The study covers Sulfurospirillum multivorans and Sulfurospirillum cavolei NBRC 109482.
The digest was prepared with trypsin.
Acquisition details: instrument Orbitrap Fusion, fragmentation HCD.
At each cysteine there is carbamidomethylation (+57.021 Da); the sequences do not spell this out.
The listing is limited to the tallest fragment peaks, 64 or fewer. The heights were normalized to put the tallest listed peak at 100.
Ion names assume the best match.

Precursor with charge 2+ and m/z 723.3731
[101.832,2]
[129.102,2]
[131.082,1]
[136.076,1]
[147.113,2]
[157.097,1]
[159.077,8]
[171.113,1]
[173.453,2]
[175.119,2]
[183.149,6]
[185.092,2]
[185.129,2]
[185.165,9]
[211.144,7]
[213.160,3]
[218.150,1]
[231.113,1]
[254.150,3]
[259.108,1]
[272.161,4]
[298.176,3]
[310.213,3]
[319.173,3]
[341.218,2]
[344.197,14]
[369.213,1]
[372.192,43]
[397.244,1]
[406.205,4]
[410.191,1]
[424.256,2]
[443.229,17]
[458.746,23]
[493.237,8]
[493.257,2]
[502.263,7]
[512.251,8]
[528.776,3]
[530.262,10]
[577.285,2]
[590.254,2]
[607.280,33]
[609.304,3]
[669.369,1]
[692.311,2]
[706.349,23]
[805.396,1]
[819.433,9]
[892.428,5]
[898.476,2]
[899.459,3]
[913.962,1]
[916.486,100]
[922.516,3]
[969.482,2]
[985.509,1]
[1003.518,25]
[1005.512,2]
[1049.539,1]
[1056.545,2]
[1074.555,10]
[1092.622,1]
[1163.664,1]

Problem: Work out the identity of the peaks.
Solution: 175.119 (y1), 319.173 (y3), 406.205 (y4), 493.237 (y5), 607.280 (y6), 706.349 (y7), 819.433 (y8), 916.486 (y9), 458.746 (y9^2+), 1003.518 (y10), 502.263 (y10^2+), 1074.555 (y11), 259.108 (b2), 372.192 (b3), 443.229 (b4), 530.262 (b5), 590.254 (y6-NH3), 898.476 (y9-H2O), 899.459 (y9-NH3), 985.509 (y10-H2O), 493.257 (y10-H2O^2+), 1056.545 (y11-H2O), 528.776 (y11-H2O^2+), 512.251 (b5-H2O), 609.304 (b6-H2O), 231.113 (a2), 344.197 (a3), 131.082 (internal AS-CO), 157.097 (internal SP-CO), 159.077 (internal AS), 183.149 (internal PL-CO), 185.092 (internal SP), 185.129 (internal IA), 211.144 (internal PL), 254.150 (internal IAS-H2O), 272.161 (internal IAS), 298.176 (internal SPL), 310.213 (internal PLV), 369.213 (internal IASP), 397.244 (internal SPLV), 424.256 (internal PLVN)

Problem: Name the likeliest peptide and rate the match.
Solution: [Gln->pyro-Glu]-QFIASPLVNSSGSR
Reliability: 99%
Also possible: -
Further peaks fit a co-eluting peptide: LVQAEVSHANILSIDTEEAK (3+), giving 147.113 (y1), 213.160 (b2), 218.150 (y2), 341.218 (b3), 577.285 (y5), 692.311 (y6), 805.396 (y7), 892.428 (y8), 1005.512 (y9), 1049.539 (b10)